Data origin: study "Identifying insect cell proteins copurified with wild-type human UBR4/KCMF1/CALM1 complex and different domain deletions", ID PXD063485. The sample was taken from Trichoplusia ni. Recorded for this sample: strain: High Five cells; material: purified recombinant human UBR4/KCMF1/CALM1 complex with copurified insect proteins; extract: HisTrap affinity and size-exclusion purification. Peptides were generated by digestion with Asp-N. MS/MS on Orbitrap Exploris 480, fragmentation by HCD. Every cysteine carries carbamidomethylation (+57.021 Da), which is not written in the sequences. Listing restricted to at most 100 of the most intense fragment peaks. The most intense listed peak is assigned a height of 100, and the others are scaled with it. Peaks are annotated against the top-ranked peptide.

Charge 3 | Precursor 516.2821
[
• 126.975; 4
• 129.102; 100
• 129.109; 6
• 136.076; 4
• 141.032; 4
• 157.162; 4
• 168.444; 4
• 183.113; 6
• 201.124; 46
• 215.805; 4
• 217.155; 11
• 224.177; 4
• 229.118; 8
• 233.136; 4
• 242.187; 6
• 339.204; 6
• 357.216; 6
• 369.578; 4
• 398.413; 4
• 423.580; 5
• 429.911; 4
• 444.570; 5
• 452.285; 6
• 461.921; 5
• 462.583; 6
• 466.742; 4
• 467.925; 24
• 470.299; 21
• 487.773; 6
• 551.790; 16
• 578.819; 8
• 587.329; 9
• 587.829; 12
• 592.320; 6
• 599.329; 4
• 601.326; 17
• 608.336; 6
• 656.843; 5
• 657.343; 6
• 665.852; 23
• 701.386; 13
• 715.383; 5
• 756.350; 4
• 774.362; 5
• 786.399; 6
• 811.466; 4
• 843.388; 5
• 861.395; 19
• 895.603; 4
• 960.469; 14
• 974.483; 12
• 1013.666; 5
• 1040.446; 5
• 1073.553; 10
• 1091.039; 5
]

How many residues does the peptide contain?
14 residues.

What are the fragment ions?
a(2) 201.124 | y(2) 217.155 | b(2) 229.118 | b(3)-H2O 339.204 | b(3) 357.216 | b(4)-H2O 452.285 | b(4) 470.299 | b(11)-H2O(2+) 592.320 | b(11)(2+) 601.326 | b(12)-H2O(2+) 656.843 | b(12)-NH3(2+) 657.343 | b(12)(2+) 665.852 | b(7) 701.386 | b(13)(2+) 715.383 | b(8)-H2O 811.466

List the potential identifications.
DLKLSSGKKEDEVV, 0.99

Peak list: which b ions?
b2, b3, b4, b7, b11, b12 and b13.

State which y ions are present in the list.
y2.